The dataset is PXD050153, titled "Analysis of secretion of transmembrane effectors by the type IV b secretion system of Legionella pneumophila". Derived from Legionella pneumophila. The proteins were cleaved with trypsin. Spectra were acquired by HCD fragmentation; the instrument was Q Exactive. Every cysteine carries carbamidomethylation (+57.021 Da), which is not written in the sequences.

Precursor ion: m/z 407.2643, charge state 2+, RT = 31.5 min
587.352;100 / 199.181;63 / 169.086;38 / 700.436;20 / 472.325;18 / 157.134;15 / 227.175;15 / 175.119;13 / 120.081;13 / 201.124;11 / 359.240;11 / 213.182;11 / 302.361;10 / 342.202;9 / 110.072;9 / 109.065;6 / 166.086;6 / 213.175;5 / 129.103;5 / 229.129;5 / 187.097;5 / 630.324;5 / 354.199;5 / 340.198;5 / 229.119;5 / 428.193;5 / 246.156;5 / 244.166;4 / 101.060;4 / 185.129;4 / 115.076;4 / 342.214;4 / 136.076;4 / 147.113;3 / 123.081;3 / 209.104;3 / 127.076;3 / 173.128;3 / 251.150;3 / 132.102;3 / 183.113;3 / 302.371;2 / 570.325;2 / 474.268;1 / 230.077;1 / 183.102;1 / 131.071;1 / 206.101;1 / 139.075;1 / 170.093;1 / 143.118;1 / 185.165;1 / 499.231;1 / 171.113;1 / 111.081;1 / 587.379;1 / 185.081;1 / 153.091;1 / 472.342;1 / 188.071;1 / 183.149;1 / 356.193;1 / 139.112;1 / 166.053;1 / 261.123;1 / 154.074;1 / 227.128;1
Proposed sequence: LLDIIAR
Confidence in the match: confident
Mods: none
Molecular formula: C37H68N10O10
Error: +2.5 ppm
Matched intensity: 60%
Bond coverage: 6 of 6
Observed mass: 812.514 Da
Labelled peaks: internal IA-CO = 157.134, y1 = 175.119, internal IA = 185.129, a2 = 199.181, internal LD-CO = 201.124, b2 = 227.175, internal LD = 229.119, y2-NH3 = 229.129, y2 = 246.156, b3 = 342.202, y3-NH3 = 342.214, y3 = 359.240, y4 = 472.325, y5-NH3 = 570.325, y5 = 587.352, y6 = 700.436